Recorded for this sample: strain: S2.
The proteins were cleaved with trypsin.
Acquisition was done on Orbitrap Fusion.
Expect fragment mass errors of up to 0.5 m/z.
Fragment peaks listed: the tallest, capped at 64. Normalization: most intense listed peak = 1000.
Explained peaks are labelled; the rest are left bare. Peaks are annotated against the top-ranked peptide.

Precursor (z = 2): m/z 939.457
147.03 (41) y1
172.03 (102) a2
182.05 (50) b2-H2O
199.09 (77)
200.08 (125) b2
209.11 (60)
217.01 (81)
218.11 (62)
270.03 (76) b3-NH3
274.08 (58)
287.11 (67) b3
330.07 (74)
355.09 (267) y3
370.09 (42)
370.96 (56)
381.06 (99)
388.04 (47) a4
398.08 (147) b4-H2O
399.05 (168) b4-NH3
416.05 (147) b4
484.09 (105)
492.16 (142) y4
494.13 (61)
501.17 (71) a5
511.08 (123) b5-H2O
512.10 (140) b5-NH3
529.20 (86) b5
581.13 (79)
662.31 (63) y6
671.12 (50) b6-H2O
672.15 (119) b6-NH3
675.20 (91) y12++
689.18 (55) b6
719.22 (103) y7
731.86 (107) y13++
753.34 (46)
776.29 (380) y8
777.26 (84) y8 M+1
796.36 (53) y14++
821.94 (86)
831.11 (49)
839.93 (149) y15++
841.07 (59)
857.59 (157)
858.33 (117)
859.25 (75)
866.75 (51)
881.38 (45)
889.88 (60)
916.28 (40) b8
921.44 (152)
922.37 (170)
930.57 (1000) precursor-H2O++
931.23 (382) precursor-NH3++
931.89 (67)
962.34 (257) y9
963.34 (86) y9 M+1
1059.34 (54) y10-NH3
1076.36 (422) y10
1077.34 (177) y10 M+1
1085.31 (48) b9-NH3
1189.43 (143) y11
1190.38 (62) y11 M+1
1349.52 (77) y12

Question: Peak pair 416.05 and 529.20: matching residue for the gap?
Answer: gap=113.15; residue=leucine or isoleucine (L/I); residue mass=113.08

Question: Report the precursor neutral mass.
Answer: 1876.899 Da [(m/z − 1.00728) × 2].

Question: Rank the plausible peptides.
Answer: QASEIC(+57.02)INWGGGLHHAK
Estimated confidence: 99%

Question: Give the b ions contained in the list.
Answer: b2, b3, b4, b5, b6 and b8.

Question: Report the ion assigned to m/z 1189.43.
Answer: Assignment for m/z 1189.43: y11, i.e. the last 11 residues (INWGGGLHHAK), charge 1+.